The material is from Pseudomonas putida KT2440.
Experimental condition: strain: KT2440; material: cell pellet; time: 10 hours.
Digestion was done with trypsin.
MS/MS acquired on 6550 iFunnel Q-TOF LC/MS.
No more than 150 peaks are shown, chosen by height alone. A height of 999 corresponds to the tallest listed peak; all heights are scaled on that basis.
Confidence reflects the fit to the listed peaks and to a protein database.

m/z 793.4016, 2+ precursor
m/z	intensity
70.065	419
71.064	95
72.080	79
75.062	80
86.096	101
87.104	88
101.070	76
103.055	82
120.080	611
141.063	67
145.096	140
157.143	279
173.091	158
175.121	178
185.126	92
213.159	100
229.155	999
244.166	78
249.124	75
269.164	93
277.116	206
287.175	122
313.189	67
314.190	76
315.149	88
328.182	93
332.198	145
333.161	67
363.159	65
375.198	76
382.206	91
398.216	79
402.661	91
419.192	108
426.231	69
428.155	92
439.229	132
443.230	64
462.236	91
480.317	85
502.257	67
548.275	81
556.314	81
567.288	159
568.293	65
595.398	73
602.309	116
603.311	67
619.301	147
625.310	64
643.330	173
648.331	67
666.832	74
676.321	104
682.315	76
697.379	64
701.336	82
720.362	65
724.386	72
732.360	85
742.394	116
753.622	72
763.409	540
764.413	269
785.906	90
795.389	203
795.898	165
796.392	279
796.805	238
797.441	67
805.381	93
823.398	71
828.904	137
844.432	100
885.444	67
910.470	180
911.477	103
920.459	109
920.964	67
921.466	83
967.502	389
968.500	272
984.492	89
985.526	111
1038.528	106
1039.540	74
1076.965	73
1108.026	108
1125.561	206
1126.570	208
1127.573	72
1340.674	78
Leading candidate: ALFESAGFPVQTYR (99%)
Molecular formula: C74H108N18O21
Error: -3.1 ppm
Intensity explained: 44%
Bond coverage: 11 of 13
From protein: Aminotransferase (tyrB, Q88LG1)
Position in protein: 137-150
Species: Pseudomonas putida
Measured neutral mass: 1584.789 Da
Order not shown by the fragments: A1-L2, T12-Y13
Matched peaks:
175.121 y1
439.229 y3
567.288 y4
763.409 y6
910.470 y7
967.502 y8
1038.528 y9
1125.561 y10
701.336 y12^2
185.126 b2
332.198 b3
548.275 b5
619.301 b6
676.321 b7
823.398 b8
920.459 b9
314.190 b3-18
443.230 b4-18
805.381 b8-18
648.331 a7
426.231 int(PVQT)
70.065 imm P
72.080 imm V
86.096 imm L/I
101.070 imm Q
120.080 imm F
568.293 y4 isotope
764.413 y6 isotope
911.477 y7 isotope
921.466 b9 isotope
968.500 y8 isotope
1039.540 y9 isotope
1126.570 y10 isotope
1127.573 y10 2nd isotope